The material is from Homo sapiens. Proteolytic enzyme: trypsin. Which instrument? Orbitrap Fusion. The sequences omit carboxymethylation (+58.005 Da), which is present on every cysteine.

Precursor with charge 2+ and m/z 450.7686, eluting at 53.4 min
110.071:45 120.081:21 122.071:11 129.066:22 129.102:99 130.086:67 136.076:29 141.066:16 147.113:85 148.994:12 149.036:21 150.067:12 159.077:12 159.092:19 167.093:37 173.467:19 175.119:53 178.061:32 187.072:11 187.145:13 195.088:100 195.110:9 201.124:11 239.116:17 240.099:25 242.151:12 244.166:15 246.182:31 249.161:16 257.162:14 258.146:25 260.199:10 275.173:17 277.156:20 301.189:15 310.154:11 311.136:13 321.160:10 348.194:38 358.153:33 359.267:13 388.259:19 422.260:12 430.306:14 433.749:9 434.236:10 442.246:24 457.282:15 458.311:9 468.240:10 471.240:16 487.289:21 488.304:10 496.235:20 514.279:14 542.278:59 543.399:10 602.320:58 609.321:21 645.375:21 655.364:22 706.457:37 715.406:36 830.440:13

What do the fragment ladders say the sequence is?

The precursor at m/z 450.7686 with charge 2+ has a neutral mass of 899.523 Da.

Start at 19.018 (water plus a proton) and follow the y series from the C-terminus:
y1 147.113: +128.095 = K
y2 246.182: +99.069 = V
y3 359.267: +113.085 = L/I
y4 430.306: +71.039 = A
y5 543.399: +113.093 = L/I
y6 706.457: +163.058 = Y
Subtract the last y ion from the whole peptide (MH+): 194.07 = tentatively G + H, order unknown

b ladder, starting at 1.007 for a proton, read from the N-terminus:
b2 195.088: +194.081 = tentatively G + H, order unknown
b3 358.153: +163.065 = Y
b4 471.240: +113.087 = L/I
b5 542.278: +71.038 = A
b6 655.364: +113.086 = L/I
Mass difference, last b ion to MH+ minus H2O: 227.16 = tentatively A + R, or K + V, order unknown

That gives [194.081 Da]YLALVK; these steps do not settle the rest. L stands for leucine or isoleucine, which have the same mass.

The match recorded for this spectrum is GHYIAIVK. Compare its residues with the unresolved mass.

GH accounts for the 194.081 gap (calc. 194.080).
The whole peptide comes to 899.523 Da, against 899.523 measured.

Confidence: 0.99
Fragment annotation:
110.07 → H immonium
129.10 → y1-H2O
130.09 → y1-NH3
136.08 → Y immonium
147.11 → y1
167.09 → a2
195.09 → b2
246.18 → y2
348.19 → internal YIA
358.15 → b3
359.27 → y3
422.26 → y7++
430.31 → y4
471.24 → b4
514.28 → a5
542.28 → b5
543.40 → y5
655.36 → b6
706.46 → y6